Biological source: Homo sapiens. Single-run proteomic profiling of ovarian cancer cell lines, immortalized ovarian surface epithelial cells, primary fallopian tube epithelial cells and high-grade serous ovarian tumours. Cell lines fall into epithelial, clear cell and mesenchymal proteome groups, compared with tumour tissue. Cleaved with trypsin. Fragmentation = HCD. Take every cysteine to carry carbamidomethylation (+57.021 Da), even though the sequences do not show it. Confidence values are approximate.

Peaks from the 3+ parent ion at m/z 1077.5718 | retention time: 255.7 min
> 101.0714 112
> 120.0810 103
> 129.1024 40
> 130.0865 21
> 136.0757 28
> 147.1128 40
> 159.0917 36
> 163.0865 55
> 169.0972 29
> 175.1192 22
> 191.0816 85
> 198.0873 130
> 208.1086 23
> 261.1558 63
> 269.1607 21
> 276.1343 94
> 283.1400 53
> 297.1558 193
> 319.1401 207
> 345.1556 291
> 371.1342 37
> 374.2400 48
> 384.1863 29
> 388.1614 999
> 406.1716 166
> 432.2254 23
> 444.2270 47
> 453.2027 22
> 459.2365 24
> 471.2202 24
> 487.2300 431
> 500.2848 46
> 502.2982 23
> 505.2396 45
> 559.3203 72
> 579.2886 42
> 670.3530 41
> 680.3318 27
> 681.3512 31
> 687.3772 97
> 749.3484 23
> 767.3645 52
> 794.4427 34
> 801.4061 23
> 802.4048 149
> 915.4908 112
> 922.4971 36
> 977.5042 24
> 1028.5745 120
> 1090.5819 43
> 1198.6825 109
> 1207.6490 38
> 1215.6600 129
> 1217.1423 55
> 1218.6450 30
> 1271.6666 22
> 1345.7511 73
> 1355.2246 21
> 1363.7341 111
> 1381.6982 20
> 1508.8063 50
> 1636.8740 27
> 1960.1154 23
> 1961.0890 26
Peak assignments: 101.0714 [Q immonium], 120.0810 [F immonium], 129.1024 [y1-H2O], 130.0865 [y1-NH3], 136.0757 [Y immonium], 147.1128 [y1], 163.0865 [a1], 169.0972 [PA internal], 191.0816 [b1], 261.1558 [y2], 283.1400 [QPG internal], 297.1558 [PAQ internal], 319.1401 [b2], 374.2400 [y3], 384.1863 [PGQT internal], 388.1614 [b3-H2O], 406.1716 [b3], 471.2202 [PGQTS internal], 487.2300 [b4-H2O], 502.2982 [y4], 505.2396 [b4], 559.3203 [y5], 579.2886 [PAQPGQ internal], 670.3530 [y6-NH3], 687.3772 [y6], 802.4048 [y7], 915.4908 [y8], 1028.5745 [y9], 1198.6825 [y11], 1215.6600 [y22²⁺], 1345.7511 [y12], 1355.2246 [y25-NH3²⁺], 1363.7341 [y25²⁺], 1508.8063 [y13], 1636.8740 [y14]
What it could be:
1. [+43.0058]-FQSVPAQPGQTSPLLQYFGILLDQGQLNK (confident, 99%)
Matched intensity: 75%
Cleavages seen: 18 of 28
Protein: Clathrin heavy chain 1 (CLTC, Q00610)
Residues: 401-429
Organism: Homo sapiens